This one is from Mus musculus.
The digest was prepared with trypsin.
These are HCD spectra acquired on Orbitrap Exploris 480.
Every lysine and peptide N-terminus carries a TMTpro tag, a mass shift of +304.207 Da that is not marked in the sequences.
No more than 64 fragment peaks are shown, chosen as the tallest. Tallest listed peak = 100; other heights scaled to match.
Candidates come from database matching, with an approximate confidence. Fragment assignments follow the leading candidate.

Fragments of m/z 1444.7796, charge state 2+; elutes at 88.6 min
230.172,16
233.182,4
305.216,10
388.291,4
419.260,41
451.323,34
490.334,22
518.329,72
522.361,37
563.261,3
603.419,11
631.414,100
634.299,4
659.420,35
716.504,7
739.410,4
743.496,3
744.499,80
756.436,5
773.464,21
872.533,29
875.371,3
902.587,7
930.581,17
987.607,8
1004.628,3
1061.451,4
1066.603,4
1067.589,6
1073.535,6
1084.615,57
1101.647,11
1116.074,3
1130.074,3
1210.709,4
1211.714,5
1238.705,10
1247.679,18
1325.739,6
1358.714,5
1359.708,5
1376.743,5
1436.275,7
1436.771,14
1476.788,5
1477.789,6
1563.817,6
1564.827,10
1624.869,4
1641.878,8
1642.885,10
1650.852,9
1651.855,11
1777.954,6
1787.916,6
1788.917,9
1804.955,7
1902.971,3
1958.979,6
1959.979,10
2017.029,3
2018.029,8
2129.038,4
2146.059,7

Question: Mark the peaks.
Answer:
ion	m/z
intact tag	305.22
b1	419.26
y1	451.32
a2	490.33
b2	518.33
y2	522.36
int(PDVNH)	563.26
a3	603.42
b3	631.41
int(PDVNHA)	634.30
y3	659.42
a4	716.50
b4	744.50
y4-NH3	756.44
y4	773.46
y5	872.53
a5	902.59
b5	930.58
b6	987.61
y7-H2O	1066.60
y7-NH3	1067.59
y7	1084.62
b7	1101.65
a8	1210.71
a8 iso1	1211.71
b8	1238.71
y8	1247.68
b9	1325.74
y9-NH3	1358.71
y9-NH3 iso1	1359.71
prec-NH3^2	1436.28
prec-NH3^2 iso1	1436.77
y10	1476.79
y10 iso1	1477.79
y11	1563.82
y11 iso1	1564.83
b12	1641.88
b12 iso1	1642.89
y12	1650.85
y12 iso1	1651.86
y13	1787.92
y13 iso1	1788.92
b13	1804.96
y15	1958.98
y15 iso1	1959.98
b15	2017.03

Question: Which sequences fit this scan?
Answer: NVIIWGNHSSTQYPDVNHAK
Estimated probability: 0.99
Not ruled out: none

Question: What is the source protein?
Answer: Malate dehydrogenase, cytoplasmic (Mdh1, P14152), residues 180 to 199.

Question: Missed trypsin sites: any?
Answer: Zero.

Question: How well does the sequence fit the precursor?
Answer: Using the theoretical m/z of 1444.7686, one obtains an error of +7.6 ppm.

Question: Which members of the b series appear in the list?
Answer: b1, b2, b3, b4, b5, b6, b7, b8, b9, b12, b13 and b15.